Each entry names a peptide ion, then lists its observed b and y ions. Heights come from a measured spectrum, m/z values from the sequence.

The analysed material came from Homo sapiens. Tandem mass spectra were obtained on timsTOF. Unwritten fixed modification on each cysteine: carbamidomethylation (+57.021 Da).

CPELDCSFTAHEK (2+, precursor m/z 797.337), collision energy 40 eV
387.133 33 b3
413.214 30 y3
585.299 100 y5
615.244 39 b5
819.400 37 y7
979.430 38 y8
1094.457 28 y9
1207.541 35 y10

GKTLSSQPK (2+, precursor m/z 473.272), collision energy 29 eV
244.166 98 y2
400.255 25 b4
546.288 73 y5
659.372 100 y6
702.378 71 b7
760.420 53 y7
799.431 84 b8

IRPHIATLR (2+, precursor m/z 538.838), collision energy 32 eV
270.192 81 b2
288.203 67 y2
389.251 52 y3
460.288 59 y4
504.304 31 b4
573.372 81 y5
688.425 46 b6
710.431 63 y6
789.473 39 b7
807.484 100 y7
902.557 31 b8

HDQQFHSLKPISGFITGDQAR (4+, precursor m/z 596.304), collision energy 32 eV
374.215 30 y3
489.242 41 y4
509.210 62 b4
546.263 100 y5
647.311 69 y6
656.279 71 b5
760.395 32 y7
793.338 45 b6
868.449 44 b15++
880.370 44 b7
1218.601 26 b10

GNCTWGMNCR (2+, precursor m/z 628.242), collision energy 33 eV
332.102 28 b3
449.193 19 y3
580.233 15 y4
619.229 31 b5
637.254 100 y5
676.251 11 b6
807.291 13 b7
823.334 42 y6
924.381 56 y7
1084.412 28 y8

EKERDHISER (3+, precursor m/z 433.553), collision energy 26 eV
321.172 64 y5++
391.194 100 y3
398.191 68 b6++
456.736 84 y7++
498.249 39 b8++
504.278 66 y4
521.257 95 y8++
585.305 43 y9++
641.337 69 y5
658.315 53 b5
795.374 38 b6

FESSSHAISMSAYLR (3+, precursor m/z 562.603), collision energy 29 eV
277.118 52 b2
451.266 23 y3
522.303 94 y4
574.798 33 y10++
609.336 66 y5
618.314 100 y11++
661.830 77 y12++
705.346 59 y13++
740.376 39 y6
746.310 84 b7
769.867 63 y14++
827.408 59 y7
940.492 56 y8
946.427 8 b9
1011.529 26 y9

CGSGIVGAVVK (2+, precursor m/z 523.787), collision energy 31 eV
305.091 100 b3
362.113 34 b4
416.287 87 y4
473.308 48 y5
572.377 64 y6
574.265 80 b6
685.461 55 y7
702.324 60 b8
742.482 55 y8
829.514 84 y9
886.536 20 y10